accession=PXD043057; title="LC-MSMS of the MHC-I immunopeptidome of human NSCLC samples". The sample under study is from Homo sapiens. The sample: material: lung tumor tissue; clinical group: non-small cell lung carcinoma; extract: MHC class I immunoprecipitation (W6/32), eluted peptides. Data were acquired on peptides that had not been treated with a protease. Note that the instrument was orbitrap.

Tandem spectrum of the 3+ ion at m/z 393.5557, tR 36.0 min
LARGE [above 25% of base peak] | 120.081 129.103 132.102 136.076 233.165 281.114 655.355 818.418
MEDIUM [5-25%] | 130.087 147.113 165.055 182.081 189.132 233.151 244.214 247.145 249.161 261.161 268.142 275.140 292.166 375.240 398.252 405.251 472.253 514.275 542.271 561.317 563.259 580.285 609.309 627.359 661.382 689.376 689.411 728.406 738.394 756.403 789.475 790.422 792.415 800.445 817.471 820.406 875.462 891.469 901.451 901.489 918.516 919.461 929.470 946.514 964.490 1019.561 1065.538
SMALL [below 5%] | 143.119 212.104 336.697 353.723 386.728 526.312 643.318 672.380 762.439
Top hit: KYIQRQETI [99%]
Molecular formula: C52H87N15O16
Precursor error: -0.2 ppm
Intensity explained: 26%
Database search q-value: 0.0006
Protein: Interferon-induced GTP-binding protein Mx1 (MX1, P20591)
Order not shown by the fragments: K1-Y2, Q4-R5
Peak identities:
136.076: Imm-Y
132.102: y1
756.403: y6-H2O
918.516: a7
946.514: b7
800.445: b6-NH3
561.317: internal-YIQR
689.411: b5
817.471: b6
275.140: b2-NH3
398.252: internal-IQR
233.151: y2
292.166: b2
542.271: internal-QRQE
789.475: a6
405.251: b3
526.312: internal-IQRQ
672.380: b5-NH3
336.697: b5-NH3²⁺